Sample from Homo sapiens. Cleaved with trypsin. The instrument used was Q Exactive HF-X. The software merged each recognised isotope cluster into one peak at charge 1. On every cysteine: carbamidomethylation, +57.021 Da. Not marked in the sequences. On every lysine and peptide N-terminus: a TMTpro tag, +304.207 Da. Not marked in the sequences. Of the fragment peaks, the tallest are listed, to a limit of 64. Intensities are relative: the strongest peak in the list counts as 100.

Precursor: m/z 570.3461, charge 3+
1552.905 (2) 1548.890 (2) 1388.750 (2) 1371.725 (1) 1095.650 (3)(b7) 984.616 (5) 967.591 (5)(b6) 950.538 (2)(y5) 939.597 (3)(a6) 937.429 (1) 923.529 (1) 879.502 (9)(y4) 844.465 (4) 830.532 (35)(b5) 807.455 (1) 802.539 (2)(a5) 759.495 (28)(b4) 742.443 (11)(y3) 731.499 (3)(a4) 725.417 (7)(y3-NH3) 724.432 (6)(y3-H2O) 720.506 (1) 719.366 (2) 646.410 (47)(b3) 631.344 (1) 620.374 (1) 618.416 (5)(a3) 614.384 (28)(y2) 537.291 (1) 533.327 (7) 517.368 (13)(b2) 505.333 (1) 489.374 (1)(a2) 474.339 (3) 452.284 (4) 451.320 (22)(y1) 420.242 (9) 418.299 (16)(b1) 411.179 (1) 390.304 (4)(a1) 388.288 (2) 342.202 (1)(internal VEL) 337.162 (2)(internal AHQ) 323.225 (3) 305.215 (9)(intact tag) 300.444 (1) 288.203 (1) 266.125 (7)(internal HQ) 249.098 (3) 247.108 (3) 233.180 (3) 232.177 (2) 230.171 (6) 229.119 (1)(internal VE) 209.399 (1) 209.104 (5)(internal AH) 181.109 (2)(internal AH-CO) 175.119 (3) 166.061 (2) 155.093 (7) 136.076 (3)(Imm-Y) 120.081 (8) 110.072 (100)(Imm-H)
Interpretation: LVELAHQYK
Conf.: 0.99
Mass error: -0.2 ppm
Backbone bonds with an ion: 8 of 8
Protein's organism: Homo sapiens
Observed mass: 1708.016 Da
Order not fixed by the main ion series: none